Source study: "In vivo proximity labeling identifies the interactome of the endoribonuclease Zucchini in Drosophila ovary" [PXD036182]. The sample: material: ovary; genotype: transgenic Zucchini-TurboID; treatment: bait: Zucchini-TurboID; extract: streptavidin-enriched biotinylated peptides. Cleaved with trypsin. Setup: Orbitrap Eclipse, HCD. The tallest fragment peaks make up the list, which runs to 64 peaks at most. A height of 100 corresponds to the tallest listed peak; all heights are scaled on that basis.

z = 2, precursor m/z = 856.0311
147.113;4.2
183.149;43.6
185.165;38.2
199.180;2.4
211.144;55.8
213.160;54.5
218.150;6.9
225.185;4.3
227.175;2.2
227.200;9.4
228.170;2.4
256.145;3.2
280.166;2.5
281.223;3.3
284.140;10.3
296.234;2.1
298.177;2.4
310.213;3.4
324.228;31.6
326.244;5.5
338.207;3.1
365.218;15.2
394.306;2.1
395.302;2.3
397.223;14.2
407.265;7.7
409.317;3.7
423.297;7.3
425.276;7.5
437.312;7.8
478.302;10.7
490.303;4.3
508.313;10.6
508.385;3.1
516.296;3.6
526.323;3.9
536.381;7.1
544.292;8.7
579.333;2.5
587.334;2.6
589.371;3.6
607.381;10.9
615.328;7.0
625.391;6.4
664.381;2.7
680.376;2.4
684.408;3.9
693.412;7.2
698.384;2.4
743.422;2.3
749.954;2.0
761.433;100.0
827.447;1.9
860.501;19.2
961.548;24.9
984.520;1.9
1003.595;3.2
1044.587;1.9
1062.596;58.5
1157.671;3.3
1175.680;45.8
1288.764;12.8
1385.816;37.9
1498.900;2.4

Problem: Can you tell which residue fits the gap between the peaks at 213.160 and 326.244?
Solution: The separation is 113.084, consistent with leucine or isoleucine (L/I) at residue mass 113.084.

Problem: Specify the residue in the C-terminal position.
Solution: K (lysine).

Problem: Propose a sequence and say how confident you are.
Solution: LVLPLLTTVPWLFAK (0.99)

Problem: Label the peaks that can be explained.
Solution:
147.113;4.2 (y1)
183.149;43.6 (internal LP-CO)
185.165;38.2 (a2)
199.180;2.4 (internal LL-CO)
211.144;55.8 (internal LP)
213.160;54.5 (b2)
218.150;6.9 (y2)
225.185;4.3 (none)
227.175;2.2 (internal LL)
227.200;9.4 (none)
228.170;2.4 (none)
256.145;3.2 (internal PW-CO)
280.166;2.5 (internal TVP-H2O)
281.223;3.3 (none)
284.140;10.3 (internal PW)
296.234;2.1 (none)
298.177;2.4 (internal TVP)
310.213;3.4 (internal VLP)
324.228;31.6 (internal LPL)
326.244;5.5 (b3)
338.207;3.1 (none)
365.218;15.2 (y3)
394.306;2.1 (none)
395.302;2.3 (a4)
397.223;14.2 (internal PWL)
407.265;7.7 (none)
409.317;3.7 (none)
423.297;7.3 (b4)
425.276;7.5 (internal PLLT)
437.312;7.8 (internal LPLL)
478.302;10.7 (y4)
490.303;4.3 (none)
508.313;10.6 (none)
508.385;3.1 (a5)
516.296;3.6 (none)
526.323;3.9 (internal PLLTT)
536.381;7.1 (b5)
544.292;8.7 (internal PWLF)
579.333;2.5 (y10-H2O 2+)
587.334;2.6 (none)
589.371;3.6 (none)
607.381;10.9 (none)
615.328;7.0 (internal PWLFA)
625.391;6.4 (internal PLLTTV)
664.381;2.7 (y5)
680.376;2.4 (none)
684.408;3.9 (y12-H2O 2+)
693.412;7.2 (y12 2+)
698.384;2.4 (none)
743.422;2.3 (none)
749.954;2.0 (y13 2+)
761.433;100.0 (y6)
827.447;1.9 (none)
860.501;19.2 (y7)
961.548;24.9 (y8)
984.520;1.9 (none)
1003.595;3.2 (none)
1044.587;1.9 (y9-H2O)
1062.596;58.5 (y9)
1157.671;3.3 (y10-H2O)
1175.680;45.8 (y10)
1288.764;12.8 (y11)
1385.816;37.9 (y12)
1498.900;2.4 (y13)

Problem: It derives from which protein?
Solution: Nidogen (Ndg, A1Z877), residues 376 to 390.

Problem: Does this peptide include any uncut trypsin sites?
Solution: No, none.

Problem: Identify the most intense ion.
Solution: Identity of m/z 761.433: y6 - the last 6 residues (PWLFAK), charge 1+.